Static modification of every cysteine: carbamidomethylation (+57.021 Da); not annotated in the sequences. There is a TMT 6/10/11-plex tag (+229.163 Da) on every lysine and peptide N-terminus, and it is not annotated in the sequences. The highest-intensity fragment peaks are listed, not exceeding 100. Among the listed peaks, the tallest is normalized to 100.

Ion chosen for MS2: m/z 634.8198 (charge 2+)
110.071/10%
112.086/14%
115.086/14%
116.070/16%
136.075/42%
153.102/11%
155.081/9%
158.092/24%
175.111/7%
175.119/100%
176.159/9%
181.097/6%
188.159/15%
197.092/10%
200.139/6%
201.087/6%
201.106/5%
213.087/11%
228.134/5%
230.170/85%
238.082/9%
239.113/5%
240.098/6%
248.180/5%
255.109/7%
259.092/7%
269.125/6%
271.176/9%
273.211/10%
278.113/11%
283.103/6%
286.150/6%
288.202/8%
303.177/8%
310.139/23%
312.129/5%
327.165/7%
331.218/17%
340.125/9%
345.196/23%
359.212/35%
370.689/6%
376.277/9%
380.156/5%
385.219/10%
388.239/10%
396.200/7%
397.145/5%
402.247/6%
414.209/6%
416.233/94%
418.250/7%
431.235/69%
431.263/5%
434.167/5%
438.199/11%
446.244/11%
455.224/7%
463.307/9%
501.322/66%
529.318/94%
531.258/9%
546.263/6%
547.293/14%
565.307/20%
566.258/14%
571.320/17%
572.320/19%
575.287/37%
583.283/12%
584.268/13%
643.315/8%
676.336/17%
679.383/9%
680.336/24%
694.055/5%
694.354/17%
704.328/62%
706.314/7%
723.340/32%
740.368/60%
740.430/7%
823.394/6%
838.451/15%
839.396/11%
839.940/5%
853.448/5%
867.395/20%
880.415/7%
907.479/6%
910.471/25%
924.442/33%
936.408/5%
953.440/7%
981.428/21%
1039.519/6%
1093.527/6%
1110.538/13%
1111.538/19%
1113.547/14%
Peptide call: DTEEYNLR (confidence 99%)
Mods: only the fixed ones
Molecular formula: C51[13C]4H86N13[15N]O20
Theoretical neutral mass: 1267.6247 Da
Bonds covered: 7 of 7
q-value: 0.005
Protein: Heterogeneous nuclear ribonucleoprotein A3 (HNRNPA3, P51991)
Location: 136-143
Taxon: Homo sapiens
Measured neutral mass: 1267.625 Da
Cleavage: one end was not made by the enzyme
Order taken from the database: none
Annotation: 112.086 (R-17 immonium) | 136.075 (Y immonium) | 158.092 (y1-17) | 175.119 (y1) | 230.170 (cleaved tag) | 271.176 (y2-17) | 288.202 (y2) | 345.196 (b1) | 385.219 (y3-17) | 402.247 (y3) | 418.250 (a2) | 446.244 (b2) | 547.293 (a3) | 565.307 (y4) | 575.287 (b3) | 676.336 (y5-18) | 694.354 (y5) | 704.328 (b4) | 823.394 (y6) | 839.396 (a5) | 867.395 (b5) | 924.442 (y7) | 953.440 (a6) | 981.428 (b6)

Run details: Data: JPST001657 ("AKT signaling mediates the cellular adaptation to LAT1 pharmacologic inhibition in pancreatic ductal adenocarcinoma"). The sample derives from Homo sapiens. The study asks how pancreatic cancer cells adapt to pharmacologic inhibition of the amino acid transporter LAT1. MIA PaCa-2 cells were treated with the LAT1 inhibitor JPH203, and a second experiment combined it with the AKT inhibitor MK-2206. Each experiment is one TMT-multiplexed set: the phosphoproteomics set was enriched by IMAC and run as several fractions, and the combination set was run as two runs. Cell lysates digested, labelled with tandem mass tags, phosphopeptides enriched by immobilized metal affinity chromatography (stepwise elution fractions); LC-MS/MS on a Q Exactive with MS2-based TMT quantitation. Sample details: strain: MIA PaCa-2; material: cells. The peptides result from digestion with trypsin. Spectra from Q Exactive.